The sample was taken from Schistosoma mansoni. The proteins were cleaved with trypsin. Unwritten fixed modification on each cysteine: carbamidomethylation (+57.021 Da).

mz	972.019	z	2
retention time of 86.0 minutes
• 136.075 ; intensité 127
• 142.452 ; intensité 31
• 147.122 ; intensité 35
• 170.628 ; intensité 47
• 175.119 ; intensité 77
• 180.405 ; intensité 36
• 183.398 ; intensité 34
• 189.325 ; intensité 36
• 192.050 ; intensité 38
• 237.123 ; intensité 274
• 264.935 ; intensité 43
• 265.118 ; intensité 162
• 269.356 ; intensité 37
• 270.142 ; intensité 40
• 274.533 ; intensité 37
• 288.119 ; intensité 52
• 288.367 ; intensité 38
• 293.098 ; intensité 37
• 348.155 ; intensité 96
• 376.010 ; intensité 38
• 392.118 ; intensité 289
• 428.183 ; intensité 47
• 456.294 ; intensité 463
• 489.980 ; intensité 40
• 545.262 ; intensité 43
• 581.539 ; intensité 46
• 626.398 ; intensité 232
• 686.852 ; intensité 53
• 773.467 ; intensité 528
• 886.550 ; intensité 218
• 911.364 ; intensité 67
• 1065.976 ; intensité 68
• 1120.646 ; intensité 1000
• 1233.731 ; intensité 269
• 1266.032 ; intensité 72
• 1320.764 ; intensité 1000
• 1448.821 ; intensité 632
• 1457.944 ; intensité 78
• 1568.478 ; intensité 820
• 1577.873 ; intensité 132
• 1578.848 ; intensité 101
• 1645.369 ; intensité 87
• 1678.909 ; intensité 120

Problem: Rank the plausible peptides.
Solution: {"TYTEGASLFSIFGLPLAR": "very strong"}

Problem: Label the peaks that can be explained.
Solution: imm(Y) (136.08), y1 (175.12), a2 (237.12), b2 (265.12), int TEG (288.12), b3-18 (348.16), y4 (456.29), y6 (626.40), y7 (773.47), y8 (886.55), y10 (1120.65), y11 (1233.73), y12 (1320.76), y14 (1448.82), y15 (1577.87), y16 (1678.91)

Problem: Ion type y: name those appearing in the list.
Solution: y1, y4, y6, y7, y8, y10, y11, y12, y14, y15 and y16.

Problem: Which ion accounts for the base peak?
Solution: m/z 1120.646, ion y10, the last 10 residues (FSIFGLPLAR), charge 1+.

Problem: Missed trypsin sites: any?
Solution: There are none.

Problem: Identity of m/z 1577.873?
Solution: The signal at m/z 1577.873 corresponds to y15, namely the last 15 residues (EGASLFSIFGLPLAR), charge 1+.